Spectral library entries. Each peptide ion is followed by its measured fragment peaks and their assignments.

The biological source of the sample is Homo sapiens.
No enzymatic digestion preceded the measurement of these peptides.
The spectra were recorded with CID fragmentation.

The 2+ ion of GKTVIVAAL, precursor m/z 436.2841
110.546 (10)
120.414 (8)
128.472 (9)
132.103 (9) y1+
142.819 (9)
143.082 (14) internal AA
201.315 (9)
203.139 (24) y2+
213.088 (10)
213.854 (8)
240.930 (21)
269.100 (11)
274.177 (72) y3+
285.190 (9)
303.091 (9)
356.745 (10)
358.830 (34)
370.738 (37) b8++
373.245 (67) y4+
376.838 (17)
377.749 (16)
385.703 (9)
386.241 (28) b4+
394.184 (20)
394.707 (30)
407.686 (10)
426.708 (10)
427.278 (37) p-H2O++
430.582 (11)
430.922 (22)
459.636 (9)
480.054 (9)
486.333 (23) y5+
499.322 (48) b5+
581.665 (10)
598.393 (100) b6+
669.429 (38) b7+
670.446 (11)
677.076 (9)
740.466 (75) b8+
850.851 (15)
Assignment confidence: secure

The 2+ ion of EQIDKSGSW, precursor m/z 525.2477
131.480 (4)
132.254 (4)
138.911 (4)
142.080 (4)
168.822 (5)
186.819 (5)
188.067 (9)
205.093 (15) y1+
218.303 (6)
224.785 (5)
240.099 (27) b2-H2O+
245.243 (6)
258.106 (12) b2+
292.128 (10) y2+
325.189 (21)
328.729 (5)
340.316 (5)
349.147 (11) y3+
353.183 (44) b3-H2O+
396.696 (20) y7++
418.169 (8) y4-H2O+
436.183 (39) y4+
446.798 (26)
456.098 (6)
464.809 (16)
468.212 (24) b4-H2O+
487.232 (9)
507.236 (70)
513.207 (15)
516.240 (60) p-H2O++
564.278 (29) y5+
581.449 (6)
589.689 (6)
596.302 (16) b5-H2O+
619.550 (6)
679.305 (100) y6+
683.336 (9) b6-H2O+
738.019 (6)
740.354 (15) b7-H2O+
759.693 (6)
792.387 (56) y7+
809.370 (13)
827.387 (36) b8-H2O+
845.402 (6) b8+
1059.389 (6)
Assignment confidence: secure

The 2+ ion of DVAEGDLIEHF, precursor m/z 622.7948
160.625 (11)
164.381 (12)
165.187 (13)
190.288 (11)
190.371 (11)
191.272 (13)
215.099 (21) b2+
215.117 (14)
256.274 (12)
285.032 (14)
286.138 (31) b3+
327.709 (15)
332.275 (12)
349.453 (12)
387.557 (13)
391.581 (13)
415.180 (38) b4+
423.501 (14)
432.187 (23) y3+
456.272 (56)
515.746 (90) y9++
536.106 (14)
540.251 (20) b10++
545.270 (56) y4+
577.956 (13)
579.813 (26)
580.808 (23)
613.312 (29)
613.383 (36)
658.760 (13)
700.309 (30) b7+
773.374 (27) y6+
796.427 (13)
813.395 (23) b8+
830.404 (100) y7+
859.085 (15)
959.447 (61) y8+
961.664 (14)
991.816 (14)
1030.483 (85) y9+
1037.352 (14)
1192.226 (20)
1251.941 (21)
Assignment confidence: secure

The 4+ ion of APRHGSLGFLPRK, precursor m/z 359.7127
87.432 (4)
92.737 (4)
97.428 (3)
120.174 (4)
124.670 (5)
140.381 (5)
159.837 (4)
181.653 (5)
181.668 (4)
192.257 (4)
200.578 (5)
200.636 (8) y3++
217.634 (5)
231.632 (15) b4++
258.779 (4)
260.044 (8)
272.173 (5)
274.165 (7)
281.106 (5)
281.973 (8)
282.002 (7)
329.897 (13)
336.895 (30)
341.954 (16) y12++++
342.205 (11) y12++++ isotope
345.899 (26)
350.555 (16)
354.512 (10)
354.906 (14)
354.947 (5)
355.211 (13) p-H2O++++
355.459 (7) p-NH3++++
379.710 (8) b8-H2O++
382.775 (4)
388.713 (37) b8++
400.267 (85) y3+
414.427 (4)
423.252 (5) y11+++
436.915 (5)
448.253 (19)
449.930 (5)
453.242 (9) b9-H2O++
455.605 (19) y12+++
462.247 (100) b9++
472.925 (5)
487.798 (12) y9++
518.792 (5) b10++
538.890 (4)
646.596 (5)
706.628 (5)
1172.403 (7)
Assignment confidence: secure

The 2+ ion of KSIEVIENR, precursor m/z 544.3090
147.313 (11)
180.680 (10)
184.494 (10)
197.846 (12)
265.197 (13)
289.160 (26) y2+
304.771 (12)
360.304 (13)
365.174 (14)
394.713 (100)
397.116 (12)
398.753 (11)
418.206 (12) y3+
422.690 (94)
434.680 (14)
442.229 (12)
452.223 (26)
463.897 (26)
465.825 (36)
483.834 (22)
521.280 (42)
527.282 (32)
531.288 (33) y4+
535.300 (29) p-H2O++
535.802 (50) p-NH3++
564.933 (21)
630.352 (29) y5+
659.718 (14)
759.396 (41) y6+
788.415 (23)
837.333 (15)
872.480 (34) y7+
959.516 (73) y8+
1078.043 (18)
Assignment confidence: secure